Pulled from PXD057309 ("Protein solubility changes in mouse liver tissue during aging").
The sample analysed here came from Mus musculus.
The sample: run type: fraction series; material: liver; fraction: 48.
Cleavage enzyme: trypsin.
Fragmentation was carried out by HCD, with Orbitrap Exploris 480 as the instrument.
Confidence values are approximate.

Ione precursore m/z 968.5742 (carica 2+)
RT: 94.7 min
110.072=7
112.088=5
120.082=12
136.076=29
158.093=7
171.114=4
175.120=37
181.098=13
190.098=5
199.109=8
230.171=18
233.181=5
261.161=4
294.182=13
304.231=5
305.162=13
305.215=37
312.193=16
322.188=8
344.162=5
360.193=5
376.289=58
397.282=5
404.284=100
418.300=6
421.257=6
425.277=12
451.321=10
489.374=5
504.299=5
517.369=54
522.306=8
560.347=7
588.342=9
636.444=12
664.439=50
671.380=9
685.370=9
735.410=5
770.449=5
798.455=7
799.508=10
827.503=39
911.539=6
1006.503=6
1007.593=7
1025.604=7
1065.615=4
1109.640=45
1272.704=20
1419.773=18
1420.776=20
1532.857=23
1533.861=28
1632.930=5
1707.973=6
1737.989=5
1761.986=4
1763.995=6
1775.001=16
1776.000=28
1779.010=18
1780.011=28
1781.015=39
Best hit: [+304.2071]-VLFYPTLLYTVFR, 99%
Modifications: a TMTpro tag on the N-terminus | Molecular formula: C91[13C]7H147N17[15N]2O21 | Monoisotopic mass: 1935.1194 Da | Error: +7.4 ppm | Matched intensity: 74% | Bonds covered: 11 of 12 | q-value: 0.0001 | Taxon: Mus musculus
Assignments:
mz,ion
404.284,b1
376.289,a1
517.369,b2
664.439,b3
1109.640,y9
827.503,b4
305.215,tag ion
175.120,y1
136.076,immonium Y
1533.861,y12 13C
1532.857,y12
1272.704,y10
1420.776,y11 13C
1419.773,y11
312.193,int(PTL)
305.162,y2-17
294.182,int(PTL-18)
181.098,int(PT-18)
425.277,int(PTLL)
120.082,immonium F
636.444,a3
799.508,a4
685.370,y5
588.342,int(PTLLY)
522.306,y4
322.188,y2
199.109,int(PT)
1007.593,b6-18
158.093,y1-17
798.455,y6
1025.604,b6
911.539,y7
421.257,y3
489.374,a2
504.299,y4-18
112.088,immonium R-17
261.161,int(LF)
171.114,int(PT-28)